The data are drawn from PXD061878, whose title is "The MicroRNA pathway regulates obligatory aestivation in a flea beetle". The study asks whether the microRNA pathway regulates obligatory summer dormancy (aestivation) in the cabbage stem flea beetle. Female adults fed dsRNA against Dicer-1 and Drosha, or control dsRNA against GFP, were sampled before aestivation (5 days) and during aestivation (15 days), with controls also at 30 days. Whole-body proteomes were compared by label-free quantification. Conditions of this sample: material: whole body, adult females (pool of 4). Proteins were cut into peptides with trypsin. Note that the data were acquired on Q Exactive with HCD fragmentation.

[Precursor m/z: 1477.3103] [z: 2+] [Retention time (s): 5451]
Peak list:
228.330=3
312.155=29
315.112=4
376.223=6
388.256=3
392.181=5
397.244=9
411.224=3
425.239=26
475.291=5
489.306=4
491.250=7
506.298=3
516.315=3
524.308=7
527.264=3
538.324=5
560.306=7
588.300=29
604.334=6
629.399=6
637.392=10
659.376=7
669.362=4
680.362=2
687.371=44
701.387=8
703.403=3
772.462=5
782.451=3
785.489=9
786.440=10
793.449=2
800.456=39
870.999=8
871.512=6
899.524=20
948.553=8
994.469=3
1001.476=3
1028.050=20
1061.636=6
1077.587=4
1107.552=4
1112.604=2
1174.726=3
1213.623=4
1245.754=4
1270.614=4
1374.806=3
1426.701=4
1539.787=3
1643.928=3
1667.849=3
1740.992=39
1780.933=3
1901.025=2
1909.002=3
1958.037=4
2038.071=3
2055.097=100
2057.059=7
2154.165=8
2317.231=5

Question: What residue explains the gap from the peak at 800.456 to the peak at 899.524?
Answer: It works out to 99.068, which fits valine (V) (residue mass 99.068).

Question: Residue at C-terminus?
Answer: Lysine, written K.

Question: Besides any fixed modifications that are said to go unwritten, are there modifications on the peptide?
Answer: Yes. Modification list: carbamidomethylation on C11.

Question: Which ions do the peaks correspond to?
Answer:
y3 +LQK 388.256
y4 +Q 516.315
y5 +L 629.399
y7 +GV 785.489
y8 +Y 948.553
y9 +L 1061.636
y10 +L 1174.726
y11 +A 1245.754
y12 +E 1374.806
y15 +PTA 1643.928
y16 +P 1740.992
y16^2+ 870.999
y17 +C(+57.02) 1901.025
y18 +G 1958.037
y19 +P 2055.097
y19^2+ 1028.050
y20 +V 2154.165
y20^2+ 1077.587
y21 +Y 2317.231
b5 524.308
b6 +I 637.392
b7 +Y 800.456
b8 +V 899.524
b11 +PGC(+57.02) 1213.623
y19-NH3 2038.071
b5-H2O 506.298
b7-H2O 782.451
a7 772.462
int PVD 312.155
int PGC(+57.02) 315.112
int IYV 376.223
int DIY 392.181
int VPVD 411.224
int PVDI 425.239
int VDIY 491.250
int PVDIY 588.300
int PVDIYV 687.371

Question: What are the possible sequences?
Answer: IVPVDIYVPGC(+57.02)PPTAEALLYGVLQLQK, almost certain, 98%

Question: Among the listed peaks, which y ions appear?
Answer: y3, y4, y5, y7, y8, y9, y10, y11, y12, y15, y16, y17, y18, y19, y20 and y21.